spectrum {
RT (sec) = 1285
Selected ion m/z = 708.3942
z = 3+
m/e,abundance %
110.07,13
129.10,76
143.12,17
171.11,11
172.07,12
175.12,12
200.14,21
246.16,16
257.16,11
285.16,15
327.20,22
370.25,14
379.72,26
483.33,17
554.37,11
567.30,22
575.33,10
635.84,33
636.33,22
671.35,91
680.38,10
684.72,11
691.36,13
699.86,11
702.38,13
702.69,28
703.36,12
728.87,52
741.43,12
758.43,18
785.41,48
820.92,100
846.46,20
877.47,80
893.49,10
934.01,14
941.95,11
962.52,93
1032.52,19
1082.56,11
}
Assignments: 820.92 y17++, 962.52 y20++, 671.35 y14++, 877.47 y18++, 728.87 y15++, 785.41 y16++, 635.84 y13++, 379.72 y7++, 200.14 b2+, 758.43 y7+, 143.12 int(GL-CO), 483.33 b5+, 246.16 y2+, 934.01 y19++, 370.25 b4+, 175.12 y1+, 684.72 y21+++, 554.37 b6+, 171.11 int(GL), 257.16 b3+
Matches:
* AKGLLALDAPVSGGDVGAREAR, 99%
Mods: none | Formula: C90H155N29O30 | Error: +5.3 ppm | Explained intensity: 66% | Source protein: 2-hydroxy-3-oxopropionate reductase (DEACI_1128, A0A8S0Y2A9) | Residues: 117-138 | Protein's organism: Acididesulfobacillus acetoxydans | Observed mass: 2122.161 Da | Stretches of unproven order: P10-D15, V16-E20

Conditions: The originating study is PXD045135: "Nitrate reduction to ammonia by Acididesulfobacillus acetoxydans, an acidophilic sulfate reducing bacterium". The sample originates from Acididesulfobacillus acetoxydans. Sample conditions: strain: DSM 29876; material: cells; medium: anoxic basal medium with glycerol and yeast extract; time: mid-exponential phase; treatment: sulfate as electron acceptor (20 mM sulfate). Enzyme: trypsin. Instrument: Orbitrap Exploris 480; fragmentation: HCD.